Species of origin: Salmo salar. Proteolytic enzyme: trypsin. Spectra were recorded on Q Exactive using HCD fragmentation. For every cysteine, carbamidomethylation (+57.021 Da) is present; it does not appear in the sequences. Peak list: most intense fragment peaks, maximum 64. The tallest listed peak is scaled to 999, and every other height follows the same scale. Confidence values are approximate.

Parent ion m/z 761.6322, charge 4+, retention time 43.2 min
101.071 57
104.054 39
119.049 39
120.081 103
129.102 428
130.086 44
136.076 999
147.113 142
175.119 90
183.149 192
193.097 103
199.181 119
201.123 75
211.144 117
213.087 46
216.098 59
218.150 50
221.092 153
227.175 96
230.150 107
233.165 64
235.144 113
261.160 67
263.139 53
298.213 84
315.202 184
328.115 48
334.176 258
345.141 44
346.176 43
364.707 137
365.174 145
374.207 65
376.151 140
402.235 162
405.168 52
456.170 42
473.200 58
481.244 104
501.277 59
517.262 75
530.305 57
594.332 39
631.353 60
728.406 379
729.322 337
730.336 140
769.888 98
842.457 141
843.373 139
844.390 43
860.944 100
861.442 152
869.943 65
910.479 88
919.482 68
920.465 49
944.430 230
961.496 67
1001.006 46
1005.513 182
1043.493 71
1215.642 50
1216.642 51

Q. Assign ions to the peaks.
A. 147.113 is y1 | 218.150 is y2 | 315.202 is y3 | 402.235 is y4 | 517.262 is y5 | 365.174 is y7++ | 944.430 is y9 | 1043.493 is y10 | 230.150 is b2 | 769.888 is b13++ | 869.943 is b15++ | 919.482 is b16++ | 1001.006 is b17++ | 129.102 is y1-H2O | 130.086 is y1-NH3 | 201.123 is y2-NH3 | 860.944 is b15-H2O++ | 910.479 is b16-H2O++ | 183.149 is internal-PL-CO | 211.144 is internal-PL | 213.087 is internal-PD | 216.098 is internal-TN | 235.144 is internal-VY-CO | 263.139 is internal-VY | 328.115 is internal-PDD | 374.207 is internal-PLY | 376.151 is internal-PYD | 104.054 is Imm-M | 120.081 is Imm-F | 136.076 is Imm-Y | 861.442 is b15-H2O++ M+1

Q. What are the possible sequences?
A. KTPLYFKPGMPYDISVYVTNPDDSPAK (prob. 99%)